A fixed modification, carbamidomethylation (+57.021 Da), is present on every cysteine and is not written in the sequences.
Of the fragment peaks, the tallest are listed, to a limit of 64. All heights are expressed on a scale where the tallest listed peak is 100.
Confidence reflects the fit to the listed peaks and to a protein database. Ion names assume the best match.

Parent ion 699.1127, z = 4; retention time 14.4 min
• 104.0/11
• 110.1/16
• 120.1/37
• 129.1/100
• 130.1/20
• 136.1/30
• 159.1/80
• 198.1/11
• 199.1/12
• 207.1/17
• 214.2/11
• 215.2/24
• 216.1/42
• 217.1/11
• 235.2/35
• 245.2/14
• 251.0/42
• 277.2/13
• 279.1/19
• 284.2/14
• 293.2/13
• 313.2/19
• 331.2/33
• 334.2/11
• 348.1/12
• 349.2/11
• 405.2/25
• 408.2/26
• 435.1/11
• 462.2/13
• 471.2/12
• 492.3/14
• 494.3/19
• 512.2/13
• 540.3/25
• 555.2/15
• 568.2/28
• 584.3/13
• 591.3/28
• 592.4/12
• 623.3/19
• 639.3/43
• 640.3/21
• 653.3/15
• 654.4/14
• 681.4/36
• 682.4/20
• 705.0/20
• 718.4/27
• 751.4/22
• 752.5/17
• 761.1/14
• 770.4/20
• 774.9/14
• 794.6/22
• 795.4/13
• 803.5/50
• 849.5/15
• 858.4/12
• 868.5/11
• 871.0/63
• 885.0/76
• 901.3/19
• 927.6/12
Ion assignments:
494.3 y4
591.3 y5
751.4 y6
492.3 b4
639.3 b5
129.1 y1-H2O
718.4 b6-H2O
540.3 b9++ or y9++
858.4 y15++ or b15++
110.1 immonium H
120.1 immonium F
592.4 y5 isotope
640.3 b5 isotope
Hits: {"KESFFPLTEGNLHTIQSLCPFLSK": 0.90}
Modifications: only the fixed ones; Molecular formula: C128H197N31O37S; Intensity explained: 25%; Bond coverage: 5 of 23; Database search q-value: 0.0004; Order not fixed by the main ion series: K1-F4, P6-L18, F21-K24

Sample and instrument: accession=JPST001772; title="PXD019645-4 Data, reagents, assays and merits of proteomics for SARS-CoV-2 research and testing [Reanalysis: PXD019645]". For digestion, trypsin was used. Run on Orbitrap Fusion Lumos. Fragment masses are of low resolution, good to about 0.5 m/z.